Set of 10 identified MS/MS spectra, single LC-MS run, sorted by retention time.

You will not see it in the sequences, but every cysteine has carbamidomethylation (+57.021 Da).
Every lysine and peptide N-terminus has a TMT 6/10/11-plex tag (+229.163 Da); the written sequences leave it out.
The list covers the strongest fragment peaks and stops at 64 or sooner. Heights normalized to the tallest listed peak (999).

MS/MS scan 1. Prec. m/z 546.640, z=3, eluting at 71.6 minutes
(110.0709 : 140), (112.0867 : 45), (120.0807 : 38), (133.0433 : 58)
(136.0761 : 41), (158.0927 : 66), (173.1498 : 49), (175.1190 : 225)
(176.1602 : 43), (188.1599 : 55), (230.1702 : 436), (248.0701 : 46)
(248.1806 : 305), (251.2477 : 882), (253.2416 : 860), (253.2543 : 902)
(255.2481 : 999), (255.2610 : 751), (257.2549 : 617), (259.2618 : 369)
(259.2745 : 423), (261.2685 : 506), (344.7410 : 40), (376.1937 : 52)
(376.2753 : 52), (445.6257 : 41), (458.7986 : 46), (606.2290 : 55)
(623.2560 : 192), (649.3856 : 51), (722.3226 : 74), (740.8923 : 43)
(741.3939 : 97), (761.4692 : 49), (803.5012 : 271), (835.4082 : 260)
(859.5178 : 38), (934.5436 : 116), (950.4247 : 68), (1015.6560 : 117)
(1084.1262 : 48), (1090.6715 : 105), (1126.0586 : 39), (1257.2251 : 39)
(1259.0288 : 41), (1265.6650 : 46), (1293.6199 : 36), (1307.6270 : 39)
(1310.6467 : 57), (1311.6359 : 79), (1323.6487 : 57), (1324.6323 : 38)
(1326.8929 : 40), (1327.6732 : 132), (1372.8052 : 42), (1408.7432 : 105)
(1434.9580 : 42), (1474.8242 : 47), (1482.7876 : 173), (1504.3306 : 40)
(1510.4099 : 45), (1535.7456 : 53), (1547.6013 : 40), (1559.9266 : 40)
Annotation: {"y1": 175.1190, "y3": 376.1937, "y5": 623.2560, "y6": 722.3226, "y7": 835.4082, "b2++": 344.7410, "b3": 803.5012, "b4++": 458.7986, "b5": 1015.6560, "y1-NH3": 158.0927, "y5-NH3": 606.2290, "imm R-NH3": 112.0867, "imm C(cam)": 133.0433, "whole tag": 230.1702}
Peptide call: TKDLVSCSNR
Assignment confidence: probable, 90%
Lower-ranked matches: none found
Backbone bonds with an ion: 6 of 9; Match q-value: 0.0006

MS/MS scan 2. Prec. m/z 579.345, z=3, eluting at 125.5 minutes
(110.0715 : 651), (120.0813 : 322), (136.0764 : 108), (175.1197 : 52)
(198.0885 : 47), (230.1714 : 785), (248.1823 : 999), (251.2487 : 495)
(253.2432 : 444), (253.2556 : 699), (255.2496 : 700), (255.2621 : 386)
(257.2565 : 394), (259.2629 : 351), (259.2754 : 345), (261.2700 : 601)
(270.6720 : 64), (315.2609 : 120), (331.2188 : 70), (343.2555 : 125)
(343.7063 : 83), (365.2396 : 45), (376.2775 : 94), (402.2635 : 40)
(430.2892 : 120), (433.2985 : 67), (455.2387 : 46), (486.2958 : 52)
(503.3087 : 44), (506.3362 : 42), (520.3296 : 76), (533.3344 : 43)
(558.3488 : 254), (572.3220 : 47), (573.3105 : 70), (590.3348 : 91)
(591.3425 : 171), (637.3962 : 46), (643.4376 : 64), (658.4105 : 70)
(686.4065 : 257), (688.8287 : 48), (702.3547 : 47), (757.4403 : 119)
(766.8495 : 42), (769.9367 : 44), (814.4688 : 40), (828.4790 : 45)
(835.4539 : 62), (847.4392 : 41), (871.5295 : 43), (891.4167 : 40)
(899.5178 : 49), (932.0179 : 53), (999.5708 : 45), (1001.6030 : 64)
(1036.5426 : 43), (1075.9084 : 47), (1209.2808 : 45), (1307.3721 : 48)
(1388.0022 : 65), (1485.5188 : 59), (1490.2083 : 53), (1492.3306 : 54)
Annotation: {"y1": 376.2775, "y2": 433.2985, "b1": 343.2555, "b2": 430.2892, "b3": 558.3488, "b4": 686.4065, "b5": 757.4403, "b6": 828.4790, "b7": 899.5178, "a1": 315.2609, "a4": 658.4105, "imm F": 120.0813, "whole tag": 230.1714}
Peptide call: LSQQAAASGLFGK
Assignment confidence: probable, 90%
Lower-ranked matches: none found
Backbone bonds with an ion: 9 of 12; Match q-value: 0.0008

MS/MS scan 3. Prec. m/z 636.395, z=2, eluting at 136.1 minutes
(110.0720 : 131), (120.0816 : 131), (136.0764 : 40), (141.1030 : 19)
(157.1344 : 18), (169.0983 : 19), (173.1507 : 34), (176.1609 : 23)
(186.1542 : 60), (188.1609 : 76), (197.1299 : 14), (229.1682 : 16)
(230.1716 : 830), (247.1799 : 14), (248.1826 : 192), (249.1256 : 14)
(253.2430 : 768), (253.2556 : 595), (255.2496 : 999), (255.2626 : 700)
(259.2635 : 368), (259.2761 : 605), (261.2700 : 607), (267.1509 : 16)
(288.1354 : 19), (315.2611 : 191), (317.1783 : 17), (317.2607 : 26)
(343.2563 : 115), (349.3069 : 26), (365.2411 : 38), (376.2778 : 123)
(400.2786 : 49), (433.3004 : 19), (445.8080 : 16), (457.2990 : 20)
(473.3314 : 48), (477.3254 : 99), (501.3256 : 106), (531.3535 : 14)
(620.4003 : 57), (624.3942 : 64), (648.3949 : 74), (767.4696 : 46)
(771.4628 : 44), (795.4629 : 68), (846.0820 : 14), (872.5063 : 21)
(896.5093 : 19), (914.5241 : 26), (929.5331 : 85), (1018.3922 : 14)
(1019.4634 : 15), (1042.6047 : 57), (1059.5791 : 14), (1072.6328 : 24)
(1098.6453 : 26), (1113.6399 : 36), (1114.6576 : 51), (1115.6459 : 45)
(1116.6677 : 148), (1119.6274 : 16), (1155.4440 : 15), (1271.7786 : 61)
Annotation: {"y1": 376.2778, "y2": 477.3254, "y3": 624.3942, "y4": 771.4628, "y5": 872.5063, "y6": 929.5331, "b1": 343.2563, "b2": 400.2786, "b3": 501.3256, "b4": 648.3949, "b5": 795.4629, "b6": 896.5093, "a1": 315.2611, "a3": 473.3314, "a4": 620.4003, "a5": 767.4696, "prec": 1271.7786, "imm F": 120.0816, "whole tag": 230.1716}
Peptide call: IGTFFTK
Assignment confidence: probable, 90%
Lower-ranked matches: none found
Backbone bonds with an ion: 6 of 6; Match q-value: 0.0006

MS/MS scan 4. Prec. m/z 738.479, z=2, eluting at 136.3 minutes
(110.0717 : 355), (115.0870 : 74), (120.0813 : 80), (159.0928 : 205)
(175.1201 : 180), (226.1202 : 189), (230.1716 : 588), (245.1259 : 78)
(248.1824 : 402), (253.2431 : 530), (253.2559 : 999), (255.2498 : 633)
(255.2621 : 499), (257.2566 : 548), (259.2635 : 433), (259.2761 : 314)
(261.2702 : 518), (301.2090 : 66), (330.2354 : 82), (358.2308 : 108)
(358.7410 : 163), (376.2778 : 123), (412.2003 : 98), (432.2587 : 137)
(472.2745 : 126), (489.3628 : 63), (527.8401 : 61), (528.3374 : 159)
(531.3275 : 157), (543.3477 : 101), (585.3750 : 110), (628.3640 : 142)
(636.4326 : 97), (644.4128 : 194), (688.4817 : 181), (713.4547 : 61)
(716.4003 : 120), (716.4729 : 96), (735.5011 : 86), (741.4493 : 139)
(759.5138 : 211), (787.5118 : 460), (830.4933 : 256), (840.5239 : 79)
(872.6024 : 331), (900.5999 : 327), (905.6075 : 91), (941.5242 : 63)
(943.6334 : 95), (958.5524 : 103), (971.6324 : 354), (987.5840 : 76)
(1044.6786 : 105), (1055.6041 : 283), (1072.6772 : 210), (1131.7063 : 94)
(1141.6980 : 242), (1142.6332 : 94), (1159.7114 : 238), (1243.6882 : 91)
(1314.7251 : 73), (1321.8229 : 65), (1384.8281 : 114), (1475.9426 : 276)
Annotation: {"y1": 376.2778, "y2": 489.3628, "y3": 636.4326, "y4": 735.5011, "y6": 905.6075, "b1": 358.2308, "b2": 472.2745, "b4": 628.3640, "b5": 741.4493, "b6": 840.5239, "b7": 987.5840, "a1": 330.2354, "a3": 543.3477, "a5": 713.4547, "prec": 1475.9426, "imm F": 120.0813, "whole tag": 230.1716}
Peptide call: QNVGIVFLK
Assignment confidence: probable, 90%
Lower-ranked matches: none found
Backbone bonds with an ion: 8 of 8; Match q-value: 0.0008
Probably mixed in: KEALATSPQWLVGLSR (3+), giving y1 175.1201, y4 432.2587, y5 531.3275, y6 644.4128, b2 716.4729, b3 787.5118, y7 830.4933, b4 900.5999, y8 958.5524, b5 971.6324, y9 1055.6041, b6 1072.6772, y10 1142.6332, b7 1159.7114, y11 1243.6882, y12 1314.7251, b9 1384.8281

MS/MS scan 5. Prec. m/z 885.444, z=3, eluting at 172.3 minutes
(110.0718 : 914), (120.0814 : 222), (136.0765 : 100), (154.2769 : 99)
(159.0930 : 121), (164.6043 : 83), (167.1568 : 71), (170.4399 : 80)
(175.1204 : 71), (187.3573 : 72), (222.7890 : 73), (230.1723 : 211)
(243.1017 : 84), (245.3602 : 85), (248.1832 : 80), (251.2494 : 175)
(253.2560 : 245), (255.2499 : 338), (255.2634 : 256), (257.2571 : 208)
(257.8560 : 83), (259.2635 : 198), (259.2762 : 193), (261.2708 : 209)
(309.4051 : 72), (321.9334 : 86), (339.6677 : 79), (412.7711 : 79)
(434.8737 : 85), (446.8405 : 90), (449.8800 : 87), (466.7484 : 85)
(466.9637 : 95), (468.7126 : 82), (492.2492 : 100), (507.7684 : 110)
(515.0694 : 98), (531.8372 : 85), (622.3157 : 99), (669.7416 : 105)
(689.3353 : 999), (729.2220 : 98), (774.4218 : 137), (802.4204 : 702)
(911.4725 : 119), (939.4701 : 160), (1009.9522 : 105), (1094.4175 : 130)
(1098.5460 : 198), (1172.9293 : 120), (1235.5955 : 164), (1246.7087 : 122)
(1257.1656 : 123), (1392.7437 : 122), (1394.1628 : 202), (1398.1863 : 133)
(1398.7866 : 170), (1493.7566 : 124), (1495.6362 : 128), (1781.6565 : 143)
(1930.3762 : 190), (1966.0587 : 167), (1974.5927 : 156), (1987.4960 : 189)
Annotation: {"y1": 175.1204, "y4": 622.3157, "y8": 1098.5460, "y9": 1235.5955, "b4": 689.3353, "b5": 802.4204, "y11-H2O": 1493.7566, "a5": 774.4218, "imm H": 110.0718, "imm F": 120.0814, "imm Y": 136.0765, "imm W": 159.0930, "whole tag": 230.1723}
Peptide call: ENTDLHFGLYHSLFEWFNR
Assignment confidence: probable, 90%
Lower-ranked matches: none found
Backbone bonds with an ion: 6 of 18; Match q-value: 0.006

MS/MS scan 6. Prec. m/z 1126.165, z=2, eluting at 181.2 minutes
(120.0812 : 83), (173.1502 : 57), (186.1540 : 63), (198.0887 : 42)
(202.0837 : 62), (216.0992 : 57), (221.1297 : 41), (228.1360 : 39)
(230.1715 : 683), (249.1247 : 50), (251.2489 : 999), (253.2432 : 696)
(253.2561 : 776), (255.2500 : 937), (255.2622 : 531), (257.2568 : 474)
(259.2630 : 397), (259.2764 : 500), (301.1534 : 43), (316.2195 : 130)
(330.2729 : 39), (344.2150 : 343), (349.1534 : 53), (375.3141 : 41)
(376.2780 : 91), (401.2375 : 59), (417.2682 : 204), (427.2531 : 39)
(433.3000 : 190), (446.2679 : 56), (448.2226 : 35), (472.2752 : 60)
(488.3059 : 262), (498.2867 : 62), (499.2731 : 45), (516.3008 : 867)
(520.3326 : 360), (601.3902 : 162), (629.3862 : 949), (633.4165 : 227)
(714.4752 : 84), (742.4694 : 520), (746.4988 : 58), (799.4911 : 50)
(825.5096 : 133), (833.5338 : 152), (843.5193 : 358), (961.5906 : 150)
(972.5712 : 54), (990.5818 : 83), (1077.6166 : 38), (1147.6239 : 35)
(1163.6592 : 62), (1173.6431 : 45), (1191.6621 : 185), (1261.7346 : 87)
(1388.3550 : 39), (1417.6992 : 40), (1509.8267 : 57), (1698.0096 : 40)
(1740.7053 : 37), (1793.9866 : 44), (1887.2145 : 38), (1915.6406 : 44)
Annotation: {"y1": 376.2780, "y2": 433.3000, "y3": 520.3326, "y4": 633.4165, "y5": 746.4988, "y6": 833.5338, "y7": 961.5906, "y10": 1261.7346, "b1": 344.2150, "b3": 516.3008, "b4": 629.3862, "b5": 742.4694, "b6": 843.5193, "b7": 990.5818, "b8": 1077.6166, "b9": 1191.6621, "b2-H2O": 427.2531, "b3-H2O": 498.2867, "b3-NH3": 499.2731, "b6-H2O": 825.5096, "b7-H2O": 972.5712, "b9-H2O": 1173.6431, "a1": 316.2195, "a2": 417.2682, "a3": 488.3059, "a4": 601.3902, "a5": 714.4752, "internal QS-H2O": 198.0887, "internal SN": 202.0837, "internal QS": 216.0992, "internal TF-CO": 221.1297, "internal VQ": 228.1360, "internal TF": 249.1247, "internal SNV": 301.1534, "internal FSN": 349.1534, "internal FSNV": 448.2226, "imm F": 120.0812, "whole tag": 230.1715}
Peptide call: NTALLTFSNVQSLISGK
Assignment confidence: secure, 99%
Lower-ranked matches: none found
Backbone bonds with an ion: 15 of 16; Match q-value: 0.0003

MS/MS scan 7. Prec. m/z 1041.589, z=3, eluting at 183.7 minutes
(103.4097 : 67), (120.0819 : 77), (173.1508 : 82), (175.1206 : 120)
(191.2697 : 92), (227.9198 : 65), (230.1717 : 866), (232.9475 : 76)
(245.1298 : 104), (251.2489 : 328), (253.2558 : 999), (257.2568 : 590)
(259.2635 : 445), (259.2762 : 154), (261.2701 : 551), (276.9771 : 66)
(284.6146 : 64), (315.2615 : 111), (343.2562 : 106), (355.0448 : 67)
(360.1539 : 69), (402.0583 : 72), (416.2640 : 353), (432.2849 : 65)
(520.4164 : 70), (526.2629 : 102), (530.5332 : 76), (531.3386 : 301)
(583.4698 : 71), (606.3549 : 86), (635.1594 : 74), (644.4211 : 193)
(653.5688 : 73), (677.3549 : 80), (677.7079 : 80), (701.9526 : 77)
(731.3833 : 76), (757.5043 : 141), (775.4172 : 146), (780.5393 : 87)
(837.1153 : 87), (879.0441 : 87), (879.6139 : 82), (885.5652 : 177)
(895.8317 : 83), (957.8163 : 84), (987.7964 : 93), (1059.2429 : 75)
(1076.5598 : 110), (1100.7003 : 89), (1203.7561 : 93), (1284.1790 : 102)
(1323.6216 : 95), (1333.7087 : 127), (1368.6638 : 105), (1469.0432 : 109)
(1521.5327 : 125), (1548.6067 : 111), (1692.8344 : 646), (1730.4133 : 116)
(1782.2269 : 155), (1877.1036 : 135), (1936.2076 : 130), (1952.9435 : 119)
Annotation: {"y1": 175.1206, "y3": 416.2640, "y6": 775.4172, "y9": 1076.5598, "y11": 1368.6638, "y14": 1692.8344, "b1": 343.2562, "b3": 531.3386, "b4": 644.4211, "b5": 757.5043, "b6": 885.5652, "a1": 315.2615, "imm F": 120.0819, "whole tag": 230.1717}
Peptide call: LTSILQSTKPVQEYLGMPFDQIR
Assignment confidence: secure, 99%
Lower-ranked matches: none found
Backbone bonds with an ion: 11 of 22; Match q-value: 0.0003

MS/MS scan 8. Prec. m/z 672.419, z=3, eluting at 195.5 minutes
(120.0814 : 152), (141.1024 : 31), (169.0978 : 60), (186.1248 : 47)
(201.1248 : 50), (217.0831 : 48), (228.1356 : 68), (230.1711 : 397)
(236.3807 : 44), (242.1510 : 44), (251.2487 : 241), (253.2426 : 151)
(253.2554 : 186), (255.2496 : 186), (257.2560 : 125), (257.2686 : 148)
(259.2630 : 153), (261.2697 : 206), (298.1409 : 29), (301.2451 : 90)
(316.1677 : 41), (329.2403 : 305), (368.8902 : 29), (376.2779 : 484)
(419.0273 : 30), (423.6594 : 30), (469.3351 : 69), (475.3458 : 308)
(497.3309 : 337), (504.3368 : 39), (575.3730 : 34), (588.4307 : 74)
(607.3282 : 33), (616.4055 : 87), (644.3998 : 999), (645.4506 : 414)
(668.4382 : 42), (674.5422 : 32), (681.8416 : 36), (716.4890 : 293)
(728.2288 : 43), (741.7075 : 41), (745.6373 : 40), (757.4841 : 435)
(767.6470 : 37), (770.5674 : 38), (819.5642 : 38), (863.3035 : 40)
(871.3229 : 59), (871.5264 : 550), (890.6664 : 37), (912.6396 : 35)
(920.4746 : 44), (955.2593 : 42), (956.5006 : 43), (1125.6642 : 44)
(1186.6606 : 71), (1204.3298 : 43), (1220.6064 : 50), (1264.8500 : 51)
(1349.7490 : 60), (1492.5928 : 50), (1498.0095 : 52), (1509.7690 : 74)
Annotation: {"y1": 376.2779, "y2": 475.3458, "y3": 588.4307, "y4": 645.4506, "y5": 716.4890, "b1": 329.2403, "b3": 497.3309, "b4": 644.3998, "b5": 757.4841, "b6": 871.5264, "a1": 301.2451, "a3": 469.3351, "a4": 616.4055, "internal PA-CO": 141.1024, "internal PA": 169.0978, "internal VT": 201.1248, "internal TD": 217.0831, "internal LN": 228.1356, "internal IAG": 242.1510, "internal PAF": 316.1677, "imm F": 120.0814, "whole tag": 230.1711}
Peptide call: VPAFLNVTDIAGLVK
Assignment confidence: secure, 99%
Lower-ranked matches: none found
Backbone bonds with an ion: 10 of 14; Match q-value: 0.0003

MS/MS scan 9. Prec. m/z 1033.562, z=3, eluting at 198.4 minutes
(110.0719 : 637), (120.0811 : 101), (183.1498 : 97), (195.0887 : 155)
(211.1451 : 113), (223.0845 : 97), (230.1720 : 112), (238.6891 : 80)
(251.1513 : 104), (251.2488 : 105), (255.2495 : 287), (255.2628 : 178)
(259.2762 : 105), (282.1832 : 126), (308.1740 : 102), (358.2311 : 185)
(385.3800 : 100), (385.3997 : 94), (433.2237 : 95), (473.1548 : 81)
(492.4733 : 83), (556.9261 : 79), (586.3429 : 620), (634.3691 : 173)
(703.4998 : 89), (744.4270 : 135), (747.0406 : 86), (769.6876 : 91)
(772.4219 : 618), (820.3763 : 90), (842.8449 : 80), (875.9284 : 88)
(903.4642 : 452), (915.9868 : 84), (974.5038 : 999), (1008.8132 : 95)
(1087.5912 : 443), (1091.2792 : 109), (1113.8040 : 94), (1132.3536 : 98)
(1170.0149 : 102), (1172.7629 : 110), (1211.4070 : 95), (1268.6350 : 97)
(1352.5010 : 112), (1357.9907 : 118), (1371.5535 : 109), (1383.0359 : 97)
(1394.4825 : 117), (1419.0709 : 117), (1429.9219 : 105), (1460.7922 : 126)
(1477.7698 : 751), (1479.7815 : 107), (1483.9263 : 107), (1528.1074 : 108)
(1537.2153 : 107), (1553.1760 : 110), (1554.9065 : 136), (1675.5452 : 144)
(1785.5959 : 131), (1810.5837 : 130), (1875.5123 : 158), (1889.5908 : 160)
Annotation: {"y5": 634.3691, "b1": 358.2311, "b3": 586.3429, "b4": 772.4219, "b5": 903.4642, "b6": 974.5038, "b7": 1087.5912, "y3-NH3": 433.2237, "a4": 744.4270, "internal LP-CO": 183.1498, "internal HG": 195.0887, "internal LP": 211.1451, "internal LH": 251.1513, "internal PLA": 282.1832, "internal LHG": 308.1740, "imm H": 110.0719, "imm F": 120.0811, "whole tag": 230.1720}
Peptide call: QLDWMALHGLNLPLAFTGQEAIFQR
Assignment confidence: probable, 90%
Lower-ranked matches: none found
Backbone bonds with an ion: 7 of 24; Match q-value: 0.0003

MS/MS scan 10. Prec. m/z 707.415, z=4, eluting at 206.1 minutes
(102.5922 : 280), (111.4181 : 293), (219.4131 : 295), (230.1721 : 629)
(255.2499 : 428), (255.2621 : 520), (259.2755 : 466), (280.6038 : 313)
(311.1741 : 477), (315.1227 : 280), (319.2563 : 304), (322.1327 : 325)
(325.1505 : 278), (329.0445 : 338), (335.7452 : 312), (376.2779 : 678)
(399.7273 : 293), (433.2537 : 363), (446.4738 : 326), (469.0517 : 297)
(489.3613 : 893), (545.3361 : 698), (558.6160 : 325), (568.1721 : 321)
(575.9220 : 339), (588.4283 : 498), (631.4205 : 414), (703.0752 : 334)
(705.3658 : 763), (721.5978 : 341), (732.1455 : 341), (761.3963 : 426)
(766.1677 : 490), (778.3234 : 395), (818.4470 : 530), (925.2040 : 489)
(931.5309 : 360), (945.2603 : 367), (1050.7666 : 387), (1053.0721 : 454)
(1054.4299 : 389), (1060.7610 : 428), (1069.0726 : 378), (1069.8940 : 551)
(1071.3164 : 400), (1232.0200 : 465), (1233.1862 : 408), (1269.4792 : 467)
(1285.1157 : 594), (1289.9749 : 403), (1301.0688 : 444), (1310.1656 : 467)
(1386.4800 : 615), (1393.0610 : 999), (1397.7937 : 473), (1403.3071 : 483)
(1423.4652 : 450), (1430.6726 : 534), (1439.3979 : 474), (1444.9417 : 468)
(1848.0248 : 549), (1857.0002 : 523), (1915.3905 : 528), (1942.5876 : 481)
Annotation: {"y1": 376.2779, "y2": 489.3613, "y3": 588.4283, "b3": 545.3361, "b4": 705.3658, "b5": 818.4470, "b6": 931.5309, "whole tag": 230.1721}
Peptide call: AMICIITNPVNSTLPLAAEVLK
Assignment confidence: probable, 90%
Lower-ranked matches: none found
Backbone bonds with an ion: 7 of 21; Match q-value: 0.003

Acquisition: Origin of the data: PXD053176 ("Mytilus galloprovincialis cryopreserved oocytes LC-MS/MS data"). Sample source (organism): Mytilus galloprovincialis. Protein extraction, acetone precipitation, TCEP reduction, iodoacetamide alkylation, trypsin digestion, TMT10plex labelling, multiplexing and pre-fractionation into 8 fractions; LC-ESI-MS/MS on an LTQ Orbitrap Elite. Sample conditions: material: oocytes; multiplexed conditions: seawater control, DMSO 1.5 M, ethylene glycol 1.5 M, each cryoprotectant with flash freezing or monitored slow freezing; fraction: 8. The protease used was trypsin. Acquisition was done on LTQ Orbitrap Elite.